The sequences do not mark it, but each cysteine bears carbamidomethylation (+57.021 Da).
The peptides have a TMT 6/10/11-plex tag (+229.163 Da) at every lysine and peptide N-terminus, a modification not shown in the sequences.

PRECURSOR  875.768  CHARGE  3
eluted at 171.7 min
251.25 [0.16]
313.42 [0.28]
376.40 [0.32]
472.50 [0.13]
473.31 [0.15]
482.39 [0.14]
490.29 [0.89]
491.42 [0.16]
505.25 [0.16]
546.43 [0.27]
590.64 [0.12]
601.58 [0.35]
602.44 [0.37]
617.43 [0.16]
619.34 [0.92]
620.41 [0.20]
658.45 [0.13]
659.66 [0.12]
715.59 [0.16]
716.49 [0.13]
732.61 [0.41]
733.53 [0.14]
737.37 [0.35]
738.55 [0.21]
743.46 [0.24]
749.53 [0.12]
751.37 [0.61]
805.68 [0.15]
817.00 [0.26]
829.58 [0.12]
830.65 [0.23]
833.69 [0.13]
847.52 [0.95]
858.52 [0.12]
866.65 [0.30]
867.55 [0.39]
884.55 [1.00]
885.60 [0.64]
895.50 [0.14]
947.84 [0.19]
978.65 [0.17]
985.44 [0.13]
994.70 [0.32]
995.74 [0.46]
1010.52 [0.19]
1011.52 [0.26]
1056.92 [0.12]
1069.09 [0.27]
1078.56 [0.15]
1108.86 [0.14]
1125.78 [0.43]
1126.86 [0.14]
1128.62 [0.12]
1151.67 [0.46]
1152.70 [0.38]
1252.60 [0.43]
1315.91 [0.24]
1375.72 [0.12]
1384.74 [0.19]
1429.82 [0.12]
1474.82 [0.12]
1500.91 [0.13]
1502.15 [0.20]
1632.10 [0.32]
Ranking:
1. YAGESFPGIYDAMFDIENK [secure, 99%]
Calculated mass: 2624.2874 Da
Matched intensity: 54%
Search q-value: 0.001
Protein match: N-acetylated-alpha-linked acidic dipeptidase 2 (Naalad2, Q9CZR2)
Location: 690-708
Taxon: Mus musculus
Order not shown by the fragments: Y1-S5, P7-I9, Y10-D11
Identified fragments: y1 = 376.40 | y2-H2O = 472.50 | y2-NH3 = 473.31 | y2 = 490.29 | y2 isotope = 491.42 | y3 = 619.34 | y3 isotope = 620.41 | b11++ or y4-NH3 = 715.59 | y4 = 732.61 | y4 isotope = 733.53 | b5 = 737.37 | b5 isotope = 738.55 | y5-H2O = 829.58 | y5-NH3 = 830.65 | y5 = 847.52 | b6 = 884.55 | b6 isotope = 885.60 | b15++ = 947.84 | y6 = 994.70 | y7 or b18++ = 1125.78 | b9 = 1151.67 | b9 isotope = 1152.70 | b11 = 1429.82 | y10 = 1474.82 | b12 = 1500.91 | b13 = 1632.10

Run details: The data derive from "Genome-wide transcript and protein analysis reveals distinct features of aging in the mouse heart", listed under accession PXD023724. The sample comes from Mus musculus. Experimental condition: strain: Diversity Outbred; material: heart; mixed in run: 10 mice of ages 6, 12 and 18 months, both sexes. The protease used was trypsin. Instrument: Orbitrap Fusion, CID. Fragments were measured at unit resolution, so match them within 0.5 m/z.